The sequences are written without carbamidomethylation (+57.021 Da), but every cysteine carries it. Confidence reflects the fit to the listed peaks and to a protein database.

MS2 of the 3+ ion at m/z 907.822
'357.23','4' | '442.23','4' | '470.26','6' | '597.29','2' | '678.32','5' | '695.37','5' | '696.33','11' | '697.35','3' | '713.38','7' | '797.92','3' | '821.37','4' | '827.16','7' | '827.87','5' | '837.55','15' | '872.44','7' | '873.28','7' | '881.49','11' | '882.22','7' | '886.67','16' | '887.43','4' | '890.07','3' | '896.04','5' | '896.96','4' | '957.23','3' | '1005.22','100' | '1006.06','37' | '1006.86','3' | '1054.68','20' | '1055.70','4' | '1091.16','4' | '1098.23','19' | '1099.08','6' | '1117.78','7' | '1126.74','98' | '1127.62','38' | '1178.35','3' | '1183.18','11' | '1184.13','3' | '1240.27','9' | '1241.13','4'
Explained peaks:
b3 357.23
a4 442.23
b4 470.26
b6-NH3 597.29
b7-H2O 695.37
b7-NH3 696.33
b7-NH3 M+1 697.35
b7 713.38
y17 2+ 1005.22
y18 2+ 1054.68
y19 2+ 1098.23
y20 2+ 1126.74
y21 2+ 1183.18
y22 2+ 1240.27
Suggested sequence: LENIGSVPEALTLTHPEIIQDIYR (0.90)
Bond coverage: 6 of 23
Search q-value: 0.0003
Protein match: Methionine synthase (B2M23_08240, A0AAC9W2B6)
Location: 26-49
Order taken from the database: L1-E2, P8-R24

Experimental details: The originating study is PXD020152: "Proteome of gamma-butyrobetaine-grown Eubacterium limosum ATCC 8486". The sample originates from Eubacterium limosum. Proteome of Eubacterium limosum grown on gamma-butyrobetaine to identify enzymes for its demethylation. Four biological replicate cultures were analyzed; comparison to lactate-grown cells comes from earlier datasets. Sample conditions: strain: ATCC 8486; genome: CP019962.1; material: cells; treatment: gamma-butyrobetaine as growth substrate; dose: 50 mM; medium: defined anaerobic low salt medium. The sample was digested using trypsin. The experiment used Orbitrap Fusion as its mass spectrometer. Low-resolution MS/MS; allow 0.5 m/z on fragment masses.